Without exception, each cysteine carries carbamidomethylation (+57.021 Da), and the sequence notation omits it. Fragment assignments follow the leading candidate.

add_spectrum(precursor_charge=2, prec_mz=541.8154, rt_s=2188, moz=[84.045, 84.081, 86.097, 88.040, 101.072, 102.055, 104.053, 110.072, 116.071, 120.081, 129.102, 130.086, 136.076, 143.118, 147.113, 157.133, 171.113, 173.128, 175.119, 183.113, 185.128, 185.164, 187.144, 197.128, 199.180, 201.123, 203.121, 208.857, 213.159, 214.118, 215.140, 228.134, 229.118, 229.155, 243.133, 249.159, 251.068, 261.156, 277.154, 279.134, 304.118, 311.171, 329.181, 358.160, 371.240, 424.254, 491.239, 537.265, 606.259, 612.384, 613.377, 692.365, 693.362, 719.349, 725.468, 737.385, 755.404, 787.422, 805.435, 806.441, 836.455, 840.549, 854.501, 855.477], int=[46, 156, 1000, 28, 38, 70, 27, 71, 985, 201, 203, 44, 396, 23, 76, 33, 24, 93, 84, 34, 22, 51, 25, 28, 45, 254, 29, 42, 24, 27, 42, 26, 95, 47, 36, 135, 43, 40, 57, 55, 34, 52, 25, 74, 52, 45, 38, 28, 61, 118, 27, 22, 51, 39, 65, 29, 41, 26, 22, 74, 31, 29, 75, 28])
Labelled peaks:
84.045	imm(E-H2O)
86.097	imm(L/I)
88.040	a_1
102.055	imm(E)
175.119	y_1
201.123	a_2
229.118	b_2
358.160	b_3
371.240	y_3
612.384	y_6
725.468	y_7
854.501	y_8
What it could be:
#1 DIELAGLPVR (fairly high)
Modifications: none | Chemical formula: C48H83N13O15 | Theoretical neutral mass: 1081.6132 Da | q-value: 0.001 | Precursor neutral mass: 1081.616 Da

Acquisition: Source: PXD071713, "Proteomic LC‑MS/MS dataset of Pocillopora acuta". The specimen is from Pocillopora acuta. The sample: material: whole larvae (pool of 10); time: planula larva. The digest was prepared with trypsin. How were the spectra acquired? On Q Exactive HF, using HCD.